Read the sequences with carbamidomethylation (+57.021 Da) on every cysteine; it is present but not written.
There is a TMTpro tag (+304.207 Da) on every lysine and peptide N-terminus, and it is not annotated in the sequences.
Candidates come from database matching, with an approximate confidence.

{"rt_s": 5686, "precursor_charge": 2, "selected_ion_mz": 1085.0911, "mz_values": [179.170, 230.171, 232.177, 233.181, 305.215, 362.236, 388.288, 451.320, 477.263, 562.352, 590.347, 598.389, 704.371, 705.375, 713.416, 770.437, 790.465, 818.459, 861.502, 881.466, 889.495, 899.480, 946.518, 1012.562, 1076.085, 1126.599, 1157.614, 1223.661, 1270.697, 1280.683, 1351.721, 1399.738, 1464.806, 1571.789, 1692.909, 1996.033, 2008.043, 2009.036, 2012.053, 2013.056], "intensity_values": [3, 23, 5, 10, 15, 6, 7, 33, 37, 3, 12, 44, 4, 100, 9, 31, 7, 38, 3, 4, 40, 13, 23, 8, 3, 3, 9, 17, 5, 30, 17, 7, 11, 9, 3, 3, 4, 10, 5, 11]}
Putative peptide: GDLDIAGPNLEGDFK
Conf.: confident, 99%
Molecular formula: C84[13C]14H155N19[15N]4O31
Precursor error: +3.0 ppm
Matched intensity: 86%
Cleavages seen: 14 of 14
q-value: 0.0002
Protein's organism: Homo sapiens
Measured neutral mass: 2168.168 Da
Annotated peaks: b4 (705.375); y2 (598.389); b6 (889.495); b5 (818.459); b2 (477.263); y1 (451.320); y4 (770.437); y9 (1280.683); b7 (946.518); y8 (1223.661); y10 (1351.721); cleaved tag (305.215); y5 (899.480); b3 (590.347); y11 (1464.806); b9 (1157.614); b13 (1571.789); y3 (713.416); y6 (1012.562); b11 (1399.738); a5 (790.465); b1 (362.236); b10 (1270.697); y5-H2O (881.466); precursor-H2O 2+ (1076.085); a6 (861.502); y7 (1126.599); y13 (1692.909); a3 (562.352)

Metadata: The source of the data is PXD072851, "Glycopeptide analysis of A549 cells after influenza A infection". Experimental condition: organism: Homo sapiens; influenza A virus; strain: A549; material: cells; fraction: F13. Proteins were digested with trypsin. Fragmentation by HCD.